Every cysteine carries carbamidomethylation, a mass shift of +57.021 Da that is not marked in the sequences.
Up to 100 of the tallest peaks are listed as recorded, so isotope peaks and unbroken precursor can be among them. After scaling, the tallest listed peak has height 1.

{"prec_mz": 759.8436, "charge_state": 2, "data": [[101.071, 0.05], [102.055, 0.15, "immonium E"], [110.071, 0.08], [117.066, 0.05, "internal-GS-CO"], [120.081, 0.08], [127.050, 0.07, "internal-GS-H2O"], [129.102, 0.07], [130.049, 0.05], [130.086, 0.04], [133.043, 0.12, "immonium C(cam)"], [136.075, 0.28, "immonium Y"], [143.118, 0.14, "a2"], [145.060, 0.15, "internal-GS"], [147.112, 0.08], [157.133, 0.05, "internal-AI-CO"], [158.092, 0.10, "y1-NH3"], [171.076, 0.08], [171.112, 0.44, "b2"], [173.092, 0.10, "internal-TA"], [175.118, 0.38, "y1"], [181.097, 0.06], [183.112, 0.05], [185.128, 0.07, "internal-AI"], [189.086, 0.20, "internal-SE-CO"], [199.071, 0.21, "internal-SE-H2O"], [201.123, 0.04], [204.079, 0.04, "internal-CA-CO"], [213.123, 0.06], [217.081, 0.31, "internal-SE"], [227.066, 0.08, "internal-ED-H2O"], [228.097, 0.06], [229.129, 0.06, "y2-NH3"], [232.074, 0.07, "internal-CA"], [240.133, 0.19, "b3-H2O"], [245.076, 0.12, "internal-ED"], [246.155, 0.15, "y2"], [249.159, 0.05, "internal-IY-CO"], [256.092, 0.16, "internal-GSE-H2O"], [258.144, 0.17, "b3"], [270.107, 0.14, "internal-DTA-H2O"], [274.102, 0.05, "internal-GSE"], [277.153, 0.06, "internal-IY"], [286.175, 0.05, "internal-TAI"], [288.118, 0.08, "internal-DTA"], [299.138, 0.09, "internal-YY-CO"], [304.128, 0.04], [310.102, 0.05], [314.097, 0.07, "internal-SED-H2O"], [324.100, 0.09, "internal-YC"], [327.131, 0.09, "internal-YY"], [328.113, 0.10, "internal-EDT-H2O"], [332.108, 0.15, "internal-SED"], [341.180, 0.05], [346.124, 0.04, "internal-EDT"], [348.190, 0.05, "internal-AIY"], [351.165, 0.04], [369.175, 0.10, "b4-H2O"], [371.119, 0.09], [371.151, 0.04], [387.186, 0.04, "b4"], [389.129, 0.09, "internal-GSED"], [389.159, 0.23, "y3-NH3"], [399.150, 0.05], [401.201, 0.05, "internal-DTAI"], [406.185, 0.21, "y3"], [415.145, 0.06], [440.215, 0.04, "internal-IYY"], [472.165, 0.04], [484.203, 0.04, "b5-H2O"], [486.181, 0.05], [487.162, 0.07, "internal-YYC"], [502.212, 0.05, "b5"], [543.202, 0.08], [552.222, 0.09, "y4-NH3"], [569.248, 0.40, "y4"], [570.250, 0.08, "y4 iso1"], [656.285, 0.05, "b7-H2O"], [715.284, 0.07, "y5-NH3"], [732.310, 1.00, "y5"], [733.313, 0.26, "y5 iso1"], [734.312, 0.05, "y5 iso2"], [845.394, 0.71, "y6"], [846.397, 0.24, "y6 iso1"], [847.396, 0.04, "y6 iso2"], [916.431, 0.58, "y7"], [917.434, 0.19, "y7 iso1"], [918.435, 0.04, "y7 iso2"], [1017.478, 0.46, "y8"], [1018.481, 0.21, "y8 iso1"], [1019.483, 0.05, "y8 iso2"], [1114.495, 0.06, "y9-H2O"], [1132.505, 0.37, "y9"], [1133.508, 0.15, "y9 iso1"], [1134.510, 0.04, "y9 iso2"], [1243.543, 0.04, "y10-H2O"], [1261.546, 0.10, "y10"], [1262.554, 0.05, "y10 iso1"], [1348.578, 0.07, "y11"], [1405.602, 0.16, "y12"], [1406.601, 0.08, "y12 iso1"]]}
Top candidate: LGSEDTAIYYCAR - 99%
Modifications: only the fixed ones | Formula: C65H99N17O23S | Share of listed intensity explained: 89%

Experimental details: The specimen is from Rattus norvegicus. Recorded for this sample: method: nanoLC-MS/MS, data-dependent acquisition, label-free. Digestion was done with trypsin.